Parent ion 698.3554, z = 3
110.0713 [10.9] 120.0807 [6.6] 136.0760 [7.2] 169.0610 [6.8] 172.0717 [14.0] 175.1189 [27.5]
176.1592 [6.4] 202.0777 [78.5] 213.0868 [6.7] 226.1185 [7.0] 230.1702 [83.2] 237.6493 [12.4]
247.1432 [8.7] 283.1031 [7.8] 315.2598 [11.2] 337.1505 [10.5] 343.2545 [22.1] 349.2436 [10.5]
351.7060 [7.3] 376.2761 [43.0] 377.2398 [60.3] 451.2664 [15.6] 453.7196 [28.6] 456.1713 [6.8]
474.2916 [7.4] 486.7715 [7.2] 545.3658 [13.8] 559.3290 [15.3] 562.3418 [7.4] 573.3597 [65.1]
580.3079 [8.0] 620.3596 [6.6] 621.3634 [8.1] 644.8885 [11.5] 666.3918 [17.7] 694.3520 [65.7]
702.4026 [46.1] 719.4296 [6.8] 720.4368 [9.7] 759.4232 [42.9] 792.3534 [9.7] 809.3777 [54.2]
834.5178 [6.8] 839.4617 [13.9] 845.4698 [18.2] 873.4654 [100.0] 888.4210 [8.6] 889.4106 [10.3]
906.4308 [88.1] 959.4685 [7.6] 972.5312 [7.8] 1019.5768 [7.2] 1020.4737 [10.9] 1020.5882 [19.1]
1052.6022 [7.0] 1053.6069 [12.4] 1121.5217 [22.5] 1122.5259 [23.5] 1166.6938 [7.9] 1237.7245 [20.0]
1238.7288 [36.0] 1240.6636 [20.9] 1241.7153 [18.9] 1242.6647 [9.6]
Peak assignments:
y1 175.1189
y3 451.2664
y4 580.3079
y5 694.3520
y6 809.3777
y7 906.4308
y7²⁺ 453.7196
y8 1020.4737
y9 1121.5217
b1 377.2398
b2 474.2916
b3 573.3597
b4 702.4026
b5 759.4232
b6 873.4654
b7 972.5312
y6-NH3 792.3534
y7-H2O 888.4210
y7-NH3 889.4106
a1 349.2436
a3 545.3658
a6 845.4698
int(GN) 172.0717
int(PN[Deamidated]) 213.0868
int(PN[Deamidated]NE) 456.1713
immonium F 120.0807
immonium Y 136.0760
whole tag 230.1702
y9 M+1 1122.5259
Putative peptide: [TMT6plex]-FPVEGNVTNPN[Deamidated]NEYIR
Confidence: highly likely
Modified residues: a TMT 6/10/11-plex tag on the N-terminus and deamidation on N11
Molecular formula: C90[13C]4H142N23[15N]O30
Explained intensity: 63%
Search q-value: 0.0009
Source protein: Efflux RND transporter periplasmic adaptor subunit (EU348_05145, A0A411DJS4)

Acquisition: Organism(s): Chryseobacterium sp. P567. Experimental condition: strain: WX1; material: cells; time: 24 h; medium: doxycycline degradation medium. Peptides were generated by digestion with trypsin. The fragmentation method was HCD, and the measurements were made on Orbitrap Exploris 480.